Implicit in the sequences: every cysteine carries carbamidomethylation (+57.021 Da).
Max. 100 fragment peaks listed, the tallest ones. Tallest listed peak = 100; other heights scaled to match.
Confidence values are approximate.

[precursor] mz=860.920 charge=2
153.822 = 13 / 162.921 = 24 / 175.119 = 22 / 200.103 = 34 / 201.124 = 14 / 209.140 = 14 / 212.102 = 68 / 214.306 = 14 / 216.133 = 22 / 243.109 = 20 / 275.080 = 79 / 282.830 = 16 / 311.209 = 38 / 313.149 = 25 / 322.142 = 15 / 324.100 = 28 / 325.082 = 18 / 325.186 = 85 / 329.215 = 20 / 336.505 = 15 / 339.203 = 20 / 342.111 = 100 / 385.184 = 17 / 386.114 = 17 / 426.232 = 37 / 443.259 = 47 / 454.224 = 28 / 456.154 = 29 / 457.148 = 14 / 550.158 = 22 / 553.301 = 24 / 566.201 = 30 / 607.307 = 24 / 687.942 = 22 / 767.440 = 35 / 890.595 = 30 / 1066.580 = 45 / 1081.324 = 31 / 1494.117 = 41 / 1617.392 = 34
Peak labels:
342.111 → y2 +CY
456.154 → y3 +N
216.133 → b2 +SK
329.215 → b3 +L
443.259 → b4 +N
767.440 → b7 +PNI
1066.580 → b10 +EVA
324.100 → y2-18
566.201 → y4-18
311.209 → b3-18
426.232 → b4-17
325.186 → int. LNP
454.224 → int. PNIE
Proposed peptide: SKLNPNIEVAAQNCY
Reliability: 0.99
Runners-up: none found
Formula: C73H117N21O25S; Monoisotopic mass: 1719.8250 Da; Cleavages seen: 7 of 14; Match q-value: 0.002; Observed mass: 1719.825 Da; Termini: one end was not made by the enzyme

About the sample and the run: Experimental condition: organism: Carassius carassius. The sample was digested using trypsin. Measurements were performed with Q Exactive as the instrument.